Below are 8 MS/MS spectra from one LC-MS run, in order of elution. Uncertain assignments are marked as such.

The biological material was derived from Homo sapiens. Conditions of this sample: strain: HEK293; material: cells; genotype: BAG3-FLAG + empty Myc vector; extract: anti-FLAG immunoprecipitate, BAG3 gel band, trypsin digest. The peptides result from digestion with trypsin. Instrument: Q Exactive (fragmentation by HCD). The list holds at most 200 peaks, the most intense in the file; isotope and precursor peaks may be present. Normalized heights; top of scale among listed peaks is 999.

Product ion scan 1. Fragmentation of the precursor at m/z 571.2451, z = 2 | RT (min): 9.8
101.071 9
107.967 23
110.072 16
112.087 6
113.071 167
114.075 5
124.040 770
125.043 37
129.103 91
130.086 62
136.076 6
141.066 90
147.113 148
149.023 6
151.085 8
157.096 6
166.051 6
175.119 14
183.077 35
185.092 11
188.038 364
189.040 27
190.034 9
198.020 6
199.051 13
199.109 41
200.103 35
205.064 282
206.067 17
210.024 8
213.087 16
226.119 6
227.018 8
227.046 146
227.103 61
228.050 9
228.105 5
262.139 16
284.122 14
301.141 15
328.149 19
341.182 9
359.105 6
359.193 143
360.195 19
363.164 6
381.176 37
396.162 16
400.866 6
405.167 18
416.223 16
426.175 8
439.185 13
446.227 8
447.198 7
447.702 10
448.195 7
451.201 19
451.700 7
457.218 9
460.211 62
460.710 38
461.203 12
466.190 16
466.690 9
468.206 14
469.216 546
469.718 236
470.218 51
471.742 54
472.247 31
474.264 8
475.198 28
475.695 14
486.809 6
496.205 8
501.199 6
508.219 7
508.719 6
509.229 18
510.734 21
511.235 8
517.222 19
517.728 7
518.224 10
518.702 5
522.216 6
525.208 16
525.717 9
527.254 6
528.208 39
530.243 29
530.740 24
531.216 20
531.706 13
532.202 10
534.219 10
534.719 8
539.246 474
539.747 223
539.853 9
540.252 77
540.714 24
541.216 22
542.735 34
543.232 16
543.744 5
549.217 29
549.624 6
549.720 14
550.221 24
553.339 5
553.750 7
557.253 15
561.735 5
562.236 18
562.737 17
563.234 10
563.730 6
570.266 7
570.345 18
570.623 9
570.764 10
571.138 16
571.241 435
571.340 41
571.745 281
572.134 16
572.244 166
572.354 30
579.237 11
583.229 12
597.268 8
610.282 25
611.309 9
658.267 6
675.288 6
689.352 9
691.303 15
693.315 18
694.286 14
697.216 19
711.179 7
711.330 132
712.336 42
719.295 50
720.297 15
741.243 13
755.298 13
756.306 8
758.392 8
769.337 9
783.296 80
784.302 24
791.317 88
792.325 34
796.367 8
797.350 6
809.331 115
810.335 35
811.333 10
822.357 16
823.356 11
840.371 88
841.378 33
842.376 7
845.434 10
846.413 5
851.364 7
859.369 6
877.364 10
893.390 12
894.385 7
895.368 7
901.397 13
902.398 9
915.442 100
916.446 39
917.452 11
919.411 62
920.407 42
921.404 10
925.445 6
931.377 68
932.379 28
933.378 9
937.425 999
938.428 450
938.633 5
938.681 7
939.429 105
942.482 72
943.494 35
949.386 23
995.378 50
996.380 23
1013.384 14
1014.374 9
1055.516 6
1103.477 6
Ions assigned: y1 at 147.11; y2 at 284.12; y3 at 381.18; y4 at 509.23; y5 at 610.28; y6 at 711.33; y7 at 840.37; y8 at 937.43; y8^2+ at 469.22; y9^2+ at 542.74; b2 at 205.06; b9 at 995.38; y1-H2O at 129.10; y1-NH3 at 130.09; y3-H2O at 363.16; y6-H2O at 693.32; y7-H2O at 822.36; y8-H2O at 919.41; y8-H2O^2+ at 460.21; y9-CH4SO^2+ at 510.73; y9-NH3^2+ at 534.22; b2-CH4SO at 141.07; b5-CH4SO at 468.21; b9-CH4SO at 931.38; p-CH4SO^2+ at 539.25; p-H2O^2+ at 562.24; p^2+ at 571.24; internal-PE-CO at 199.11; internal-QP at 226.12; internal-PE at 227.10; internal-PET at 328.15; Imm-Q at 101.07; b2 isotope at 206.07; internal-PE isotope at 228.11; y8-H2O^2+ isotope at 460.71; y8^2+ isotope at 469.72; y8^2+ 2nd isotope at 470.22; y9-CH4SO^2+ isotope at 511.24; y9-NH3^2+ isotope at 534.72; p-CH4SO^2+ isotope at 539.75; p-CH4SO^2+ 2nd isotope at 540.25; y9^2+ isotope at 543.23; p-H2O^2+ isotope at 562.74; p-H2O^2+ 2nd isotope at 563.23; p^2+ isotope at 571.75; p^2+ 2nd isotope at 572.24; y6 isotope at 712.34; y7-H2O isotope at 823.36; y7 isotope at 841.38; y7 2nd isotope at 842.38; y8-H2O isotope at 920.41; y8-H2O 2nd isotope at 921.40; b9-CH4SO isotope at 932.38; b9-CH4SO 2nd isotope at 933.38; y8 isotope at 938.43; y8 2nd isotope at 939.43; b9 isotope at 996.38
Candidate: GM(+15.99)PETTQPDK and a sodium ion in place of a proton (+21.982 Da), position not fixed by the fragments
Match probability: 0.90

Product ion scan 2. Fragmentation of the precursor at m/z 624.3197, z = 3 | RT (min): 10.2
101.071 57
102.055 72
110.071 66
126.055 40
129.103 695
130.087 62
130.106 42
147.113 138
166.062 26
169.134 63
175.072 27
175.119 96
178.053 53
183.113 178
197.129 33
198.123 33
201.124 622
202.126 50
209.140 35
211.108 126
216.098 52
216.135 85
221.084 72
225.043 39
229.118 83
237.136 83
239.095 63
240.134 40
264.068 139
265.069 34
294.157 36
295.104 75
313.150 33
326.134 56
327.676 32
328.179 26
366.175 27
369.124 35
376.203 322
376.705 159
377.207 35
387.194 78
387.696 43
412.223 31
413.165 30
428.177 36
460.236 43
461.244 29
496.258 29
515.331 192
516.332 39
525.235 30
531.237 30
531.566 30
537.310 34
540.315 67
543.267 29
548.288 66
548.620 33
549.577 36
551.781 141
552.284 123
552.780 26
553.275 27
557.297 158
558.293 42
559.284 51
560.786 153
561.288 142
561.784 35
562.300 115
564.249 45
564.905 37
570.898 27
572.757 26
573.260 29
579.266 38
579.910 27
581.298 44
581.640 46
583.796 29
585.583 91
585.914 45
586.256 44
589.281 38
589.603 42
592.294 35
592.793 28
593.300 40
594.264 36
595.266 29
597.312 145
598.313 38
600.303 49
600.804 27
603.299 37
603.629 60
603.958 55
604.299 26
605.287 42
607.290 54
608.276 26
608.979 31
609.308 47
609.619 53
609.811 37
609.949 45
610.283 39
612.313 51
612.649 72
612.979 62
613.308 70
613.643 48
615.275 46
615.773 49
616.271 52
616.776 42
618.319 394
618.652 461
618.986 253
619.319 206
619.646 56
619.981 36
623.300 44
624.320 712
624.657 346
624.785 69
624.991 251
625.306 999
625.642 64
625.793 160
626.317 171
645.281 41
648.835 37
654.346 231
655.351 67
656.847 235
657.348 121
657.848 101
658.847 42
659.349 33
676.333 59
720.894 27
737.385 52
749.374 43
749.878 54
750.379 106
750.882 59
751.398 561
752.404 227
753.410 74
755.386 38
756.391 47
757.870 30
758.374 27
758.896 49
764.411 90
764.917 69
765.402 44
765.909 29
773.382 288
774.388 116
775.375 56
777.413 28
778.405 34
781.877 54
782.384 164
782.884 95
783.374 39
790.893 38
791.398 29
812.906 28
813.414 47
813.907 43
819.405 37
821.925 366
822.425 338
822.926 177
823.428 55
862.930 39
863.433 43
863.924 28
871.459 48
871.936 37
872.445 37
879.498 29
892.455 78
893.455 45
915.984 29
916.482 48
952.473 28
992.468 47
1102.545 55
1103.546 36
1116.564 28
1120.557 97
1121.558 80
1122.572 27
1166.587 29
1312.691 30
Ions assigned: no assignments
Candidate: unidentified

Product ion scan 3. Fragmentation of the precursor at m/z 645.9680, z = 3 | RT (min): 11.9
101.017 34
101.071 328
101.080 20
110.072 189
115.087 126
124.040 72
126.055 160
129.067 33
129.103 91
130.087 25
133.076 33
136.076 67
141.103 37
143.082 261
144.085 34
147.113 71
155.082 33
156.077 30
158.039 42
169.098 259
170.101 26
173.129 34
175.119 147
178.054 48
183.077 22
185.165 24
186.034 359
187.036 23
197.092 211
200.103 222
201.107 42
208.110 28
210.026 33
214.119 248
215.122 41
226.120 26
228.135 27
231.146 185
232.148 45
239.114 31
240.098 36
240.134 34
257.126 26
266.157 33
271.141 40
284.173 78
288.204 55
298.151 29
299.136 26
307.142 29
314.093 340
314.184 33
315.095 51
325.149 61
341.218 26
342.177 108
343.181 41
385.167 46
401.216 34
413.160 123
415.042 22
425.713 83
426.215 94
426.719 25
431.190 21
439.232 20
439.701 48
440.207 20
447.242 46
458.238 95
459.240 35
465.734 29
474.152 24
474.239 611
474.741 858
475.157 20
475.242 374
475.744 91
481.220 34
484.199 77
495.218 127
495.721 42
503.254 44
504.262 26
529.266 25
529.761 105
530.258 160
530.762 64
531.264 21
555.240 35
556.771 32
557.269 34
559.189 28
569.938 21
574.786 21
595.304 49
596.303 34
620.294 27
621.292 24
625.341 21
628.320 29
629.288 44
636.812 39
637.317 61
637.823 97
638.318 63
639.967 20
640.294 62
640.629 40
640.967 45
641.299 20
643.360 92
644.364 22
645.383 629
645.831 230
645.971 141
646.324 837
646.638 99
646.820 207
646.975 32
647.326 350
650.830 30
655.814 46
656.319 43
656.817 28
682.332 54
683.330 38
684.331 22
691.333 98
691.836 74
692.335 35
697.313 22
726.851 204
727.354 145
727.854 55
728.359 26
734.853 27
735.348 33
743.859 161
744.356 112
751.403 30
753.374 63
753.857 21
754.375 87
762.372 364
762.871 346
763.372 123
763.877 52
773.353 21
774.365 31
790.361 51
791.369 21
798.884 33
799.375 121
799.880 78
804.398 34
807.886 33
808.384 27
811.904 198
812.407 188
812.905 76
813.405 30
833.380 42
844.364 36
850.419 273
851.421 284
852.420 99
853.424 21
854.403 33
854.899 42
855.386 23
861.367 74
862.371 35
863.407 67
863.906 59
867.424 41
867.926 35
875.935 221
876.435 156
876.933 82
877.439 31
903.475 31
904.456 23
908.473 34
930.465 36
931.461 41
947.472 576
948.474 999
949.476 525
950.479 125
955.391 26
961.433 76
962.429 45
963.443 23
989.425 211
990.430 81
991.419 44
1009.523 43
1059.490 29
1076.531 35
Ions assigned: no assignments
Candidate: unknown

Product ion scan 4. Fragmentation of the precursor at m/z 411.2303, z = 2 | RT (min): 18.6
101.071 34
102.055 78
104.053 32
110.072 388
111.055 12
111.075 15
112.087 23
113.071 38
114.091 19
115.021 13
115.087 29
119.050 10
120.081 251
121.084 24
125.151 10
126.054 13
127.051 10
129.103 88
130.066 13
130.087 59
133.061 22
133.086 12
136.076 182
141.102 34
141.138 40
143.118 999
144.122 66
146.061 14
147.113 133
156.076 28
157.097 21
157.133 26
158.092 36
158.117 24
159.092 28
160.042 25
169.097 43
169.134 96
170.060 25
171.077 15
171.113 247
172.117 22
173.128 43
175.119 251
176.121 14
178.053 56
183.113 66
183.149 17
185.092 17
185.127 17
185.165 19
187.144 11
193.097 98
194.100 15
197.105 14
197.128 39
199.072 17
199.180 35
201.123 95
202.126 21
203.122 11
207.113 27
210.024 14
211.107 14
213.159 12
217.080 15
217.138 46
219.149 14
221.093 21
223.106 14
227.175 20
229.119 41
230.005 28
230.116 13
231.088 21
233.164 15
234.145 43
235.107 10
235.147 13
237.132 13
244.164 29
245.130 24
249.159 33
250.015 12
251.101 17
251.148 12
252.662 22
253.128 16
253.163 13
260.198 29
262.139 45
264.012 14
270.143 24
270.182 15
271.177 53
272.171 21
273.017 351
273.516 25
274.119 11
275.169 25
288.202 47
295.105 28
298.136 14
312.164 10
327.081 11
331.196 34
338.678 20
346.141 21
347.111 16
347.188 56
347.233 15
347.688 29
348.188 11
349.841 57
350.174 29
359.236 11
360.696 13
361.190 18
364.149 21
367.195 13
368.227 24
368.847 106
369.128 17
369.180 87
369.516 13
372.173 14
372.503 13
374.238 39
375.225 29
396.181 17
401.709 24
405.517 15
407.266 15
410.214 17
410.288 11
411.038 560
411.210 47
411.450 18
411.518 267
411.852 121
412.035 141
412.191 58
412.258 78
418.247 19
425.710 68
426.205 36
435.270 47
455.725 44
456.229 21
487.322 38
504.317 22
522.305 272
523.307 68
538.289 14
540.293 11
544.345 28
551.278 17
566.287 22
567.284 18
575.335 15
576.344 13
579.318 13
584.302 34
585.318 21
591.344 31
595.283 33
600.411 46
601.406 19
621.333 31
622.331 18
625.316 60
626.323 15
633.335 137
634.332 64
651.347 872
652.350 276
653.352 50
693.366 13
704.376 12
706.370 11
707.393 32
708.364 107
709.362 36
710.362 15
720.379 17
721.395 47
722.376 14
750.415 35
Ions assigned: y1 at 175.12; y2 at 288.20; y3 at 435.27; y4 at 522.31; y5 at 651.35; y6 at 750.42; b2 at 171.11; y1-NH3 at 158.09; y2-NH3 at 271.18; y3-NH3 at 418.25; y5-H2O at 633.34; y6-NH3^2+ at 367.20; b4-H2O at 369.18; a2 at 143.12; internal-ES-H2O at 199.07; internal-VE-CO at 201.12; internal-SF-CO at 207.11; internal-VE-H2O at 211.11; internal-ES at 217.08; internal-VE at 229.12; internal-SF at 235.11; internal-ESF-H2O at 346.14; internal-ESF at 364.15; Imm-E at 102.06; Imm-R-NH3 at 112.09; Imm-F at 120.08; Imm-F isotope at 121.08; a2 isotope at 144.12; b2 isotope at 172.12; y1 isotope at 176.12; internal-VE-CO isotope at 202.13; y4 isotope at 523.31; y5 isotope at 652.35; y5 2nd isotope at 653.35
Candidate: AVESFLR
Match probability: 0.99

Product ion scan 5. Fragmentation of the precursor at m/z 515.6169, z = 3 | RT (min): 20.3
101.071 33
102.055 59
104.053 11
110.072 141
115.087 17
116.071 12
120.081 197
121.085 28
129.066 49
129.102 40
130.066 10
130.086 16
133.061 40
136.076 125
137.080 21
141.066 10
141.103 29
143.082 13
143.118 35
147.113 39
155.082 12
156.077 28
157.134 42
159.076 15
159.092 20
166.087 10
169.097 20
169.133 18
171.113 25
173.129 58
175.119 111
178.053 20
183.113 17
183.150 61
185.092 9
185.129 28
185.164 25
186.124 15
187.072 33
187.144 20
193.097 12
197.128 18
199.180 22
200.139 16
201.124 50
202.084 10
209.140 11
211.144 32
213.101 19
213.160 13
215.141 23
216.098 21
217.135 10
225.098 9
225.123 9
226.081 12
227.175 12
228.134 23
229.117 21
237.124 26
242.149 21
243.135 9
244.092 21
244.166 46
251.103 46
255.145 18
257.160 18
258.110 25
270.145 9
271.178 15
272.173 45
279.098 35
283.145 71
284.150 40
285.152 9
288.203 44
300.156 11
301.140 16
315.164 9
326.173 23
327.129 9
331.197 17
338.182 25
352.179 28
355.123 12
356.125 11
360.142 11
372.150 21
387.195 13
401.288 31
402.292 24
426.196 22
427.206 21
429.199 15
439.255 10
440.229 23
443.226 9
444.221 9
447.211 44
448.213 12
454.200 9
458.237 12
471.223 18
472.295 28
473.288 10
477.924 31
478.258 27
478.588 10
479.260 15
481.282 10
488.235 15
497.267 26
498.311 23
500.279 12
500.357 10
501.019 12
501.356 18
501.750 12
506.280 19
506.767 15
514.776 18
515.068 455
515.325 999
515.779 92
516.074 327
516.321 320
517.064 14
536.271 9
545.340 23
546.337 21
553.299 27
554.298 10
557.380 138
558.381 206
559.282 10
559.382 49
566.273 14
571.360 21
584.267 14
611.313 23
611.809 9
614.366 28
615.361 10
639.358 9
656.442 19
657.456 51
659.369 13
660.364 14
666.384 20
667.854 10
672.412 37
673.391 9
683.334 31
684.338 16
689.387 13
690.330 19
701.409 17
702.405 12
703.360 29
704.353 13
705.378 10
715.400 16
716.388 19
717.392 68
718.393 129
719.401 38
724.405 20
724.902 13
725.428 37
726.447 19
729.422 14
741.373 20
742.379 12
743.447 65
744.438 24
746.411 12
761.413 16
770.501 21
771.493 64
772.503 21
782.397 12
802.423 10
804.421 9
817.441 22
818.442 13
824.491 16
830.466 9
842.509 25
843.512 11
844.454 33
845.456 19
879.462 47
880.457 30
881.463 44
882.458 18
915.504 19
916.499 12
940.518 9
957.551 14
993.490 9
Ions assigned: y1 at 156.08; y2 at 213.10; y4 at 447.21; y5 at 584.27; y6 at 683.33; y7 at 782.40; y8 at 879.46; y8^2+ at 440.23; y9 at 993.49; y11^2+ at 611.31; y12^2+ at 667.85; y13^2+ at 716.39; y13^3+ at 477.92; b2 at 211.14; b4 at 439.26; b6 at 666.38; y4-H2O at 429.20; b7-NH3 at 746.41; a2 at 183.15; Imm-H at 110.07; y4 isotope at 448.21; y13^3+ isotope at 478.26; y13^3+ 2nd isotope at 478.59; y11^2+ isotope at 611.81; y6 isotope at 684.34; y8 isotope at 880.46
Candidate: LPLDINPVVHPHGH
Match probability: 0.80

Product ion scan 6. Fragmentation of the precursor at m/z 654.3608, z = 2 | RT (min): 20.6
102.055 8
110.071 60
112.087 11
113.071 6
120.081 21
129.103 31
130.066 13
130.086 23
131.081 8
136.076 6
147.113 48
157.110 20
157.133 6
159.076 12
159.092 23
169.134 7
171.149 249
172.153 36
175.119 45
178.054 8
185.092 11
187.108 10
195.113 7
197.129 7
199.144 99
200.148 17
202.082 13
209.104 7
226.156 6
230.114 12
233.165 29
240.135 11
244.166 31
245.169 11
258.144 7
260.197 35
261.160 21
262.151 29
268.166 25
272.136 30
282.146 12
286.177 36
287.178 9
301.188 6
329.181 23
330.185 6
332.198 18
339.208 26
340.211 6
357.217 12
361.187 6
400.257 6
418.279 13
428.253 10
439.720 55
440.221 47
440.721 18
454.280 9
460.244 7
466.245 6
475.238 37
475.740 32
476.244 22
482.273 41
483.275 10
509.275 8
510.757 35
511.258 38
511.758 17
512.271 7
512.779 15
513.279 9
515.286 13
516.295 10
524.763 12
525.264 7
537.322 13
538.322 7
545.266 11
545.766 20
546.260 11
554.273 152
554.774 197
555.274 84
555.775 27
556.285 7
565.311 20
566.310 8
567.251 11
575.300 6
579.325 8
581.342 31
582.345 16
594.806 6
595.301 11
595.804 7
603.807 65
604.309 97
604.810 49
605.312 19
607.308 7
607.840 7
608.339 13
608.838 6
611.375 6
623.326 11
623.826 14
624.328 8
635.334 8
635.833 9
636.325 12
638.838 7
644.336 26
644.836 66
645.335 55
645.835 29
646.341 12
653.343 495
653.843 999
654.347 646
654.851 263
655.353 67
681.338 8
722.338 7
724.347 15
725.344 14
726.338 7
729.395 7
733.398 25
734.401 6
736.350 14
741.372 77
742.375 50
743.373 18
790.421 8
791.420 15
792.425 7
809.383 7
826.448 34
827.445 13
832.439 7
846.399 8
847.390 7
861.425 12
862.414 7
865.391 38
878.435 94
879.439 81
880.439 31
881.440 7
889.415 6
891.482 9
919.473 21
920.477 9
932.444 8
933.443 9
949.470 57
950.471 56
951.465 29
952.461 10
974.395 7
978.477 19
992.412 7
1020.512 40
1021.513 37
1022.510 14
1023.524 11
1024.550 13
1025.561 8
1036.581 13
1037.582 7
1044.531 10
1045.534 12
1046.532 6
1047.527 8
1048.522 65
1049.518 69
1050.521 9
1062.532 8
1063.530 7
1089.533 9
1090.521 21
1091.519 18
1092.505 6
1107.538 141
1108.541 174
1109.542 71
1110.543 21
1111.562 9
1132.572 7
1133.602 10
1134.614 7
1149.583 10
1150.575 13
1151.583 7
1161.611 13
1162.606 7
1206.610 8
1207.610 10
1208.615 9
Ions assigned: y1 at 147.11; y2 at 260.20; y6 at 729.40; y7 at 826.45; y9 at 1036.58; b2 at 272.14; b4 at 482.27; b5 at 579.33; b7 at 733.40; b8 at 919.47; b8^2+ at 460.24; b9 at 1048.52; b9^2+ at 524.76; b10 at 1161.61; y1-H2O at 129.10; y1-NH3 at 130.09; y10-H2O at 1133.60; a4 at 454.28; a8 at 891.48; Imm-E at 102.06; Imm-R-NH3 at 112.09; Imm-W at 159.09; b4 isotope at 483.28; b9^2+ isotope at 525.26; b7 isotope at 734.40; y7 isotope at 827.45; b8 isotope at 920.48; y9 isotope at 1037.58; b9 isotope at 1049.52; b9 2nd isotope at 1050.52; y10-H2O isotope at 1134.61; b10 isotope at 1162.61
Candidate: RDPLPPGWEIK
Match probability: 0.90
Peptide ends: one end was not made by the enzyme

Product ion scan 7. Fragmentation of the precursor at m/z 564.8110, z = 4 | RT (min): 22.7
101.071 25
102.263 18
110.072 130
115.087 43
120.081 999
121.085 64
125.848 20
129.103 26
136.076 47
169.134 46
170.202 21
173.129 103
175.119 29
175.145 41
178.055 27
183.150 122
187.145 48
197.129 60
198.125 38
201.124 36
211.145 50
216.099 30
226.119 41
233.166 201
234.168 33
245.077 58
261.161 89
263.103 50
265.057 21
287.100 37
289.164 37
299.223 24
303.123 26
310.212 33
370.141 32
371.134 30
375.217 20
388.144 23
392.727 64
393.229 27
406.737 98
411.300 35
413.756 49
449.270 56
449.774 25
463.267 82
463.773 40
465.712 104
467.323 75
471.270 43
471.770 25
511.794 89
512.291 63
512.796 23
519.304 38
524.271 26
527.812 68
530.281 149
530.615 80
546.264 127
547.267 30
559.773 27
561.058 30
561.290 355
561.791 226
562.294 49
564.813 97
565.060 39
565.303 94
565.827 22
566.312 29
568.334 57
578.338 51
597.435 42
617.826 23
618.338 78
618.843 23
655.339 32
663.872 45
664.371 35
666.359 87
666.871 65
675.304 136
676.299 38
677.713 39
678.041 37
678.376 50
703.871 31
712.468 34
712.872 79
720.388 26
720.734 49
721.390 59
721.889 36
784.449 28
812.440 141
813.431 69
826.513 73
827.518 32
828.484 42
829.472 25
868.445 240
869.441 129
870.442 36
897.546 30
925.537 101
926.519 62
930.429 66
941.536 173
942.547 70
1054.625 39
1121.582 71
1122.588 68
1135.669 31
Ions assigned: y1 at 175.12; y2 at 289.16; y5 at 546.26; y6 at 675.30; y10 at 1121.58; y10^2+ at 561.29; y11^2+ at 617.83; y12^2+ at 666.36; y18^3+ at 677.71; y19^3+ at 720.39; b2 at 226.12; b7 at 812.44; b8 at 925.54; b8^2+ at 463.27; b9^2+ at 511.79; b10 at 1135.67; b10^2+ at 568.33; a2 at 198.13; a7 at 784.45; p^4+ at 564.81; internal-IPV at 310.21; Imm-Q at 101.07; Imm-H at 110.07; Imm-Y at 136.08; b8^2+ isotope at 463.77; y5 isotope at 547.27; y10^2+ isotope at 561.79; y10^2+ 2nd isotope at 562.29; p^4+ isotope at 565.06; y10 isotope at 1122.59
Candidate: PQLRPGYIPIPVLHEGAENR
Match probability: 0.99
Peptide ends: one end was not made by the enzyme

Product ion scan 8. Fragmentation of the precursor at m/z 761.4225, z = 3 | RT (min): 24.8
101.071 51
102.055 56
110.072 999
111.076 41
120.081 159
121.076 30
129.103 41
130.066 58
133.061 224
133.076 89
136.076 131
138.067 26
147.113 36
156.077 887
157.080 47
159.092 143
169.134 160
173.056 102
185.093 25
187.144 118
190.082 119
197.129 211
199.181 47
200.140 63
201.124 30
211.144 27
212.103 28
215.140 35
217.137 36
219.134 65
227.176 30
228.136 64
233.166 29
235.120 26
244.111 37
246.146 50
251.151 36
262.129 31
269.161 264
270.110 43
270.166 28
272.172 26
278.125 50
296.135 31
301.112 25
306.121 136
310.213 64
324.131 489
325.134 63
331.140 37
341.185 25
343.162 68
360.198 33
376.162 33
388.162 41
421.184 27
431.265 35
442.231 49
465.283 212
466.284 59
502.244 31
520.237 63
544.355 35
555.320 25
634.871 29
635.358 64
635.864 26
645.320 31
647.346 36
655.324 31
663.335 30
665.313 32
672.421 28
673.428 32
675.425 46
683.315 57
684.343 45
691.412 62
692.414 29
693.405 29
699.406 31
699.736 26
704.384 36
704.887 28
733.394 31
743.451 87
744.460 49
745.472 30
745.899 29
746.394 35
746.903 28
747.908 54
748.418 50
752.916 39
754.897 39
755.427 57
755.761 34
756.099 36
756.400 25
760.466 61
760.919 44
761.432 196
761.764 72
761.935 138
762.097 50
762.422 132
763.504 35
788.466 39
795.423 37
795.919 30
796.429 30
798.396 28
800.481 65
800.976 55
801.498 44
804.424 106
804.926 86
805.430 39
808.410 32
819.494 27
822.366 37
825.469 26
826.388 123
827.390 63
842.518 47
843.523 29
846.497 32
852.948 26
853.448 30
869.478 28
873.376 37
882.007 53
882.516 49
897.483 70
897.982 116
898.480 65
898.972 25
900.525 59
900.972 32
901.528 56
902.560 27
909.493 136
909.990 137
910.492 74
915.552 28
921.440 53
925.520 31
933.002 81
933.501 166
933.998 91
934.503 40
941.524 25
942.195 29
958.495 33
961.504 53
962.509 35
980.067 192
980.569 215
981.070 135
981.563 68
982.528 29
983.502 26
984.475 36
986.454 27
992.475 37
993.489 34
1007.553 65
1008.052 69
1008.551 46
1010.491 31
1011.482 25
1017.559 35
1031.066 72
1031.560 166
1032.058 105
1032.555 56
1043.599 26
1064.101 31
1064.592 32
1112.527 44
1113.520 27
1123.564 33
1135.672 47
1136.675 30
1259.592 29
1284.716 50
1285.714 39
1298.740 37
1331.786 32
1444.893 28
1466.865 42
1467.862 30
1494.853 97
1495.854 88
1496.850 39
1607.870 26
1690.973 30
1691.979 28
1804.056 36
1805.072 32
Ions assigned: y1 at 156.08; y2 at 269.16; y4 at 465.28; y6 at 675.43; y14^2+ at 800.48; y15^2+ at 882.01; y17^2+ at 980.07; b3 at 324.13; b4 at 421.18; b6 at 683.32; b14^2+ at 804.42; b15^2+ at 852.95; b16^2+ at 909.49; b18^2+ at 1007.55; b19^2+ at 1064.10; y1-H2O at 138.07; y2-H2O at 251.15; b3-H2O at 306.12; b5-H2O at 502.24; b6-H2O at 665.31; b14-H2O^2+ at 795.42; b16-NH3^2+ at 900.97; a1 at 102.06; a3 at 296.14; a6 at 655.32; internal-PV-CO at 169.13; internal-PV at 197.13; internal-IP at 211.14; internal-HP at 235.12; internal-IPV at 310.21; Imm-Q at 101.07; Imm-H at 110.07; Imm-Y at 136.08; Imm-H isotope at 111.08; y1 isotope at 157.08; y2 isotope at 270.17; b3 isotope at 325.13; y4 isotope at 466.28; b14-H2O^2+ isotope at 795.92; y14^2+ isotope at 800.98; b14^2+ isotope at 804.93; b14^2+ 2nd isotope at 805.43; b15^2+ isotope at 853.45; y15^2+ isotope at 882.52; b16^2+ isotope at 909.99; b16^2+ 2nd isotope at 910.49; y17^2+ isotope at 980.57; y17^2+ 2nd isotope at 981.07; y17^2+ 3rd isotope at 981.56; b18^2+ isotope at 1008.05; b18^2+ 2nd isotope at 1008.55
Candidate: EGHPVYPQLRPGYIPIPVLH
Match probability: 0.90
Peptide ends: one end was not made by the enzyme